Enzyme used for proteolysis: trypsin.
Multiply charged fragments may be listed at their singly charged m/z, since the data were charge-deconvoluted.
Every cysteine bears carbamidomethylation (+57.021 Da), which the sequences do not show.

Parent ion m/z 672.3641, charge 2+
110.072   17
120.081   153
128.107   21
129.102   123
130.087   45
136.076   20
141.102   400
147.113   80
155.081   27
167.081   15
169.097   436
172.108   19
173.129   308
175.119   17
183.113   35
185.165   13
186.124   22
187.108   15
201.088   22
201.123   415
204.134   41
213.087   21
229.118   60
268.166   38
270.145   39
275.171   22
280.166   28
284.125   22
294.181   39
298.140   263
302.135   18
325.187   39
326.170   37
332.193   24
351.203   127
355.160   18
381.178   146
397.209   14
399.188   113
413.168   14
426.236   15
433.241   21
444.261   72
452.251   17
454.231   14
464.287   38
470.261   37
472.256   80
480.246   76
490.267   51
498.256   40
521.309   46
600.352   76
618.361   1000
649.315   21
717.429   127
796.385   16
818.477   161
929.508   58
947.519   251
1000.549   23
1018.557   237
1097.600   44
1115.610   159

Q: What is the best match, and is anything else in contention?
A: DLPAETVPGLGFK
Certainty: 0.99

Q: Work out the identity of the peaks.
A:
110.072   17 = unassigned
120.081   153 = imm F
128.107   21 = unassigned
129.102   123 = y1-18
130.087   45 = y1-17
136.076   20 = unassigned
141.102   400 = PA-28 internal
147.113   80 = y1
155.081   27 = PG internal
167.081   15 = unassigned
169.097   436 = PA internal
172.108   19 = unassigned
173.129   308 = unassigned
175.119   17 = unassigned
183.113   35 = unassigned
185.165   13 = unassigned
186.124   22 = unassigned
187.108   15 = unassigned
201.088   22 = AE internal
201.123   415 = a2
204.134   41 = unassigned
213.087   21 = unassigned
229.118   60 = b2
268.166   38 = PGL internal
270.145   39 = unassigned
275.171   22 = unassigned
280.166   28 = unassigned
284.125   22 = AET-18 internal
294.181   39 = y2
298.140   263 = PAE internal
302.135   18 = AET internal
325.187   39 = PGLG internal
326.170   37 = b3
332.193   24 = unassigned
351.203   127 = y3
355.160   18 = unassigned
381.178   146 = unassigned
397.209   14 = b4
399.188   113 = PAET internal
413.168   14 = unassigned
426.236   15 = unassigned
433.241   21 = unassigned
444.261   72 = unassigned
452.251   17 = unassigned
454.231   14 = unassigned
464.287   38 = y4
470.261   37 = unassigned
472.256   80 = PGLGF internal
480.246   76 = unassigned
490.267   51 = unassigned
498.256   40 = PAETV internal
521.309   46 = y5
600.352   76 = unassigned
618.361   1000 = y6
649.315   21 = unassigned
717.429   127 = y7
796.385   16 = unassigned
818.477   161 = y8
929.508   58 = y9-18
947.519   251 = y9
1000.549   23 = y10-18
1018.557   237 = y10
1097.600   44 = y11-18
1115.610   159 = y11